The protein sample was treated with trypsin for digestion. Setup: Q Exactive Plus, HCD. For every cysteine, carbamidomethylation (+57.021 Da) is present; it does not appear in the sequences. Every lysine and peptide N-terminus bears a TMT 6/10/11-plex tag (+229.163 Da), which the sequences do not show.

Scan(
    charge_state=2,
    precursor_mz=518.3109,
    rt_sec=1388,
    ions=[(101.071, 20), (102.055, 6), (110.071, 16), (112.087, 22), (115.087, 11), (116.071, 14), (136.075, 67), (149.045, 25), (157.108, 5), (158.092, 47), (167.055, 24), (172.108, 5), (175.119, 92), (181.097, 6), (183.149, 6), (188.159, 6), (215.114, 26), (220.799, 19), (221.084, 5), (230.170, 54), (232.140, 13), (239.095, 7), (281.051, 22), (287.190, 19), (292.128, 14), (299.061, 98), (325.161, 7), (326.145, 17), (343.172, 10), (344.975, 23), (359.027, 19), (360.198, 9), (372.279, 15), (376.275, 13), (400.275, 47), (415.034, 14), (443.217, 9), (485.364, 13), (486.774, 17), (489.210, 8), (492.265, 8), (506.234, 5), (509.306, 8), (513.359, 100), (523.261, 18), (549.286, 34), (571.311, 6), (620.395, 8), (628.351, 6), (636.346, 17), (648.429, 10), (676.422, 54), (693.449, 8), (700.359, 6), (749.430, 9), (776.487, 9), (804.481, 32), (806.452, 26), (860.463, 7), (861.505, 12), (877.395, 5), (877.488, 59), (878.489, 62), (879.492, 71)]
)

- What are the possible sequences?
  GLIYQGR (near certain, 99%)

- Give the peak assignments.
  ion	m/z
y1 +R	175.119
y2 +G	232.140
y3 +Q	360.198
y4 +Y	523.261
y5 +I	636.346
y6 +L	749.430
b1 +G	287.190
b2 +L	400.275
b3 +I	513.359
b4 +Y	676.422
b5 +Q	804.481
b6 +G	861.505
y1-18	157.108
y1-17	158.092
y2-17	215.114
y3-17	343.172
y4-17	506.234
a2	372.279
a3	485.364
a4	648.429
a5	776.487
precursor-18^2	509.306
int(YQ)	292.128
imm. Q	101.071
imm. R-17	112.087
imm. Y	136.075
cleaved tag	230.170

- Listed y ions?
  y1, y2, y3, y4, y5 and y6.

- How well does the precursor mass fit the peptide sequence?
  The computed m/z is 518.3111; the error is therefore -0.3 ppm.

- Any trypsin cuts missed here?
  No missed sites.

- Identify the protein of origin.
  Malate dehydrogenase (E8L03_13145, A0ABX6NGR0), residues 223 to 229 (other genes whose proteins hold it: 1).